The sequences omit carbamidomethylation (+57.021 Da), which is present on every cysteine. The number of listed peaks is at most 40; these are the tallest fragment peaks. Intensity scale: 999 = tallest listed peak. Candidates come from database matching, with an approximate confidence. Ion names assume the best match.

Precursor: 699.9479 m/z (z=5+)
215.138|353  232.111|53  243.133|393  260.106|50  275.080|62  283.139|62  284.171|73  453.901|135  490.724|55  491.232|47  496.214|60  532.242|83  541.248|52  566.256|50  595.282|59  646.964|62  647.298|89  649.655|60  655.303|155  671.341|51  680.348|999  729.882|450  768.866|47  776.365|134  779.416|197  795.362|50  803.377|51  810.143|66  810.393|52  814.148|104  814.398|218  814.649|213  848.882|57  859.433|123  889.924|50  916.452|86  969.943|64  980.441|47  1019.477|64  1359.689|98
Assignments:
284.17 → y2
1359.69 → y12
680.35 → y12++
453.90 → y12+++
729.88 → y13++
779.42 → y14++
859.43 → y15++
916.45 → y16++
243.13 → b2
776.37 → b15++
889.92 → b17++
969.94 → b18++
1019.48 → b19++
671.34 → y12-H2O++
215.14 → a2
232.11 → internal CV-CO
260.11 → internal CV
275.08 → internal NC
283.14 → internal PGQ
491.23 → internal PGQAH
496.21 → internal PSSSH
595.28 → internal PSSSHV
ID: IEPSSSHVAEGQTLDLNCVVPGQAHAQVTWHK (confidence 90%)
Modifications: only the fixed ones
Molecular formula: C151H235N45O49S
Theoretical neutral mass: 3494.7001 Da
Intensity explained: 71%
Bonds covered: 8 of 31
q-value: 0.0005
Precursor neutral mass: 3494.703 Da
Order taken from the database: I1-E2, P3-D15, P21-W30, H31-K32

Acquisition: Proteins were cut into peptides with trypsin. The experiment used HCD for fragmentation.